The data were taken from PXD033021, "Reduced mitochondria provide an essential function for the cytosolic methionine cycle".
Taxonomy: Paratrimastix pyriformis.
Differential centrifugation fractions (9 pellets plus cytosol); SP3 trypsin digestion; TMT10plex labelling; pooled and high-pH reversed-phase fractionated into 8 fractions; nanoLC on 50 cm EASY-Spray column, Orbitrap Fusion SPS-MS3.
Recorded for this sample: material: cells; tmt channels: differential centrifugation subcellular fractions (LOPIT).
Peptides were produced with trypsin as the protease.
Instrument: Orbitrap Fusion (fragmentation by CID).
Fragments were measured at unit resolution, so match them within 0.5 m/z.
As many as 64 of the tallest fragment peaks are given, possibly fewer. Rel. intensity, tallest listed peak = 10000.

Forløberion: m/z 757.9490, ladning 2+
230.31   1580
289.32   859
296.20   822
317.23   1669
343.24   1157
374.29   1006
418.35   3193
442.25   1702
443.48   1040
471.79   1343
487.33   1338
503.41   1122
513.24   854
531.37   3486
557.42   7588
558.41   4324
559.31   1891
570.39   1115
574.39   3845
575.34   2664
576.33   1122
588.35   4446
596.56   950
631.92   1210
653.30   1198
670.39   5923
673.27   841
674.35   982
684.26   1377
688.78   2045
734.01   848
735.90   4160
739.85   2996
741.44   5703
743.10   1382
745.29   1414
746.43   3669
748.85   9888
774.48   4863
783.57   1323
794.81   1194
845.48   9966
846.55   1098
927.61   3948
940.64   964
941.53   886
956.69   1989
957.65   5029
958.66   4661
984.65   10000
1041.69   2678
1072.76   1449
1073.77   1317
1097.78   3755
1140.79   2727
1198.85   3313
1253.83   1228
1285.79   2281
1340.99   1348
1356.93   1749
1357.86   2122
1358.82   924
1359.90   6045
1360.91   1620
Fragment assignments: {"670.39": "y6+", "741.44": "y7+ +A", "927.61": "y8+ +W", "984.65": "y9+ +G", "1097.78": "y10+ +L", "1198.85": "y11+ +T", "317.23": "b1+ +(tmt)-S", "418.35": "b2+ +T", "531.37": "b3+ +L", "588.35": "b4+ +G", "774.48": "b5+ +W", "845.48": "b6+ +A", "1041.69": "b8+ +PV", "1140.79": "b9+ +V", "1253.83": "b10+ +L", "1340.99": "b11+ +S", "570.39": "b4-H2O+", "289.32": "a1+", "503.41": "a3+", "748.85": "parent-H2O++", "846.55": "b6+ isotope"}
Best hit: (tmt)-STLGWAPVVLSR
Est. probability: 99%
Intensity explained: 48%; Cleavages seen: 10 of 11; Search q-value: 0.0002; Source protein: Dynein heavy chain 8 (PAPYR_5947, A0ABQ8ULL9); Location: 1876-1887; Order taken from the database: P7-V8